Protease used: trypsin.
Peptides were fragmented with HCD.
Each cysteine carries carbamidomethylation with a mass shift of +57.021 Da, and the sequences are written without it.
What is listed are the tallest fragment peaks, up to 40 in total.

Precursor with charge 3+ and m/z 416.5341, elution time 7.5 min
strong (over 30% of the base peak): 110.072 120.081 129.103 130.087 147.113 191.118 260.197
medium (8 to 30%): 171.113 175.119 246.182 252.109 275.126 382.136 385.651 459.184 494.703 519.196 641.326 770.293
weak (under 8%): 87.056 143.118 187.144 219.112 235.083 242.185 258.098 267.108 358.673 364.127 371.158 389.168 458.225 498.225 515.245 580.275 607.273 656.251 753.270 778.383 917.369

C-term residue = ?
K = lysine.

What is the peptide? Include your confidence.
- AFNHHHEDLK (0.90)

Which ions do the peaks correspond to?
y(1) 147.113
y(2) 260.197
y(5) 641.326
y(6) 778.383
y(7)^2+ 458.225
y(8)^2+ 515.245
b(2) 219.112
b(5) 607.273
b(8)^2+ 494.703
y(1)-H2O 129.103
y(1)-NH3 130.087
y(2)-H2O 242.185
y(9)-NH3^2+ 580.275
a(2) 191.118
NH internal 252.109
HE internal 267.108
HH internal 275.126
HED-H2O internal 364.127
HED internal 382.136
NHH internal 389.168
HHED internal 519.196
immonium N 87.056
immonium H 110.072
immonium F 120.081

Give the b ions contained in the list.
b2, b5 and b8.